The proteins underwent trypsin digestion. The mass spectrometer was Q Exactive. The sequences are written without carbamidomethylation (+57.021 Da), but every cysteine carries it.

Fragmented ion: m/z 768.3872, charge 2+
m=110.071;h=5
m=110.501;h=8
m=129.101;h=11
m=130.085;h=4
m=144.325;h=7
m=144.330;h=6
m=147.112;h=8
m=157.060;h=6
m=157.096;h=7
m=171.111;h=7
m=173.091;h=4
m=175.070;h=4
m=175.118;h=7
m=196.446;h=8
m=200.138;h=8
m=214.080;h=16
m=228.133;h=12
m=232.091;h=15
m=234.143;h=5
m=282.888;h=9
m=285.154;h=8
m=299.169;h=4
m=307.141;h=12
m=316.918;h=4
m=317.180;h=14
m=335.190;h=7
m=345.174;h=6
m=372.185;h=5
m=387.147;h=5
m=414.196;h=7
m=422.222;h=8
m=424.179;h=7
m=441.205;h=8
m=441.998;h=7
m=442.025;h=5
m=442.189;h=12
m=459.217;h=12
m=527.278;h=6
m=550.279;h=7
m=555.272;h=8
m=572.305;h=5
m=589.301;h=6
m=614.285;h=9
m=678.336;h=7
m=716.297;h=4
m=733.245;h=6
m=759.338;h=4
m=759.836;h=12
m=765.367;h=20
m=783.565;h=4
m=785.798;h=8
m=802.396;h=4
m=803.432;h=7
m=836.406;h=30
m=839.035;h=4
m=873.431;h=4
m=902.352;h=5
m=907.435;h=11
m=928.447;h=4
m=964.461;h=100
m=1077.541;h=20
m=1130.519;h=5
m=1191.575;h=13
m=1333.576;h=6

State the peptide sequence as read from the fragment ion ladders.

The precursor, m/z 768.3872 with charge state 2+, has neutral mass 1534.760 Da.

y series, reading in from the C-terminus, initial value water plus a proton (19.018):
y1 147.112: +128.094 = K
y2 234.143: +87.031 = S
y3 335.190: +101.047 = T
y4 422.222: +87.032 = S
y5 550.279: +128.057 = Q
y? 678.336: +128.057 = possibly Q, or A + G (order not shown)
y? 765.367: +87.031 = S
y? 836.406: +71.039 = A
y? 907.435: +71.029 = A
y? 964.461: +57.026 = G
y? 1077.541: +113.080 = L/I
y? 1191.575: +114.034 = N
The whole peptide (MH+) lies 344.19 above the last y ion, matching unidentified residues

b ladder, read from the N-terminal end, beginning with a proton (1.007):
b2 175.070: +174.063 = possibly S + S
b3 232.091: +57.021 = G
b4 345.174: +113.083 = L/I
b5 459.217: +114.043 = N
b6 572.305: +113.088 = L/I

Combined: {174.063}GLNLGAAS{128.057}QSTSK. These steps give only the mass of each gap. L stands for leucine or isoleucine, which have the same mass.

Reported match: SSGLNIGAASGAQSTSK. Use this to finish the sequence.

The gap of 174.063 is SS, calculated 174.064.
The gap of 128.057 is GA, calculated 128.059.
Peptide mass: 1534.759 Da (calculated).

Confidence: firm, 99%
What each peak is: y1-18 at 129.101 | y1-17 at 130.085 | y1 at 147.112 | b2-18 at 157.060 | GL internal at 171.111 | b2 at 175.070 | LN-28 internal at 200.138 | b3-18 at 214.080 | LN internal at 228.133 | b3 at 232.091 | y2 at 234.143 | GLN internal at 285.154 | y3-18 at 317.180 | y3 at 335.190 | b4 at 345.174 | SGLN internal at 372.185 | y4 at 422.222 | b5-18 at 441.205 | b5-17 at 442.189 | b5 at 459.217 | y5 at 550.279 | b6-17 at 555.272 | b6 at 572.305 | y7 at 678.336 | y8 at 765.367 | y9 at 836.406 | y10 at 907.435 | y11 at 964.461 | y12 at 1077.541 | y13 at 1191.575